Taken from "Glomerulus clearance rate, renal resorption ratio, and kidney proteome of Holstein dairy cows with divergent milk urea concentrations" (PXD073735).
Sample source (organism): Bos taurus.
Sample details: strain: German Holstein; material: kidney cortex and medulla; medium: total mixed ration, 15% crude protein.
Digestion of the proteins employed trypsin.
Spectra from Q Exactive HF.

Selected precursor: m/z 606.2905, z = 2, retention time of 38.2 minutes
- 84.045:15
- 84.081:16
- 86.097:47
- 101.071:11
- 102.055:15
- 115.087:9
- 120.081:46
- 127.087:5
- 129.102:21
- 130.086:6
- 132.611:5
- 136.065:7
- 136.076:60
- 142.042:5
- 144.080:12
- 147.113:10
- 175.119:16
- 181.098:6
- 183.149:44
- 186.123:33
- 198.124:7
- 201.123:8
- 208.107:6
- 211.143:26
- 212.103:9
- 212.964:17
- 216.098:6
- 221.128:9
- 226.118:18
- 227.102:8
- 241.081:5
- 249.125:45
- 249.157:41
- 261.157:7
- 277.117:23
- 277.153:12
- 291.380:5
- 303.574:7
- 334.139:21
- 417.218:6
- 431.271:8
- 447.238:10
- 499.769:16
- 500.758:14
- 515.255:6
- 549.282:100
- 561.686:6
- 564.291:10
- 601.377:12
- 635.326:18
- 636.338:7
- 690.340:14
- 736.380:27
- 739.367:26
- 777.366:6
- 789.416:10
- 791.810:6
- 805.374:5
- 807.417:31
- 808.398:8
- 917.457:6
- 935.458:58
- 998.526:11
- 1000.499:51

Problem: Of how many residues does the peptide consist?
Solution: The peptide has 11 residues.

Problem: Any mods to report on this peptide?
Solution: No.

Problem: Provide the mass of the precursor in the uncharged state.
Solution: Evaluating 2 × (m/z − 1.00728) gives 1210.566 Da.

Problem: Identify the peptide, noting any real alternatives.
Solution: FEGAATAFNQR, probability 90%

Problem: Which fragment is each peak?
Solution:
| m/z | ion |
|---|---|
| 175.119 | y1 +R |
| 417.218 | y3 +NQ |
| 564.291 | y4 +F |
| 635.326 | y5 +A |
| 736.380 | y6 +T |
| 807.417 | y7 +A |
| 935.458 | y9 +GA |
| 277.117 | b2 +FE |
| 334.139 | b3 +G |
| 789.416 | y7-H2O |
| 917.457 | y9-H2O |
| 777.366 | b8-H2O |
| 249.125 | a2 |
| 84.045 | imm(E-H2O) |
| 101.071 | imm(Q) |
| 102.055 | imm(E) |
| 120.081 | imm(F) |

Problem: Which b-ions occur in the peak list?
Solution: b2 and b3.

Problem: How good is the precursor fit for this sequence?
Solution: The computed m/z is 606.2938; the error is therefore -5.5 ppm.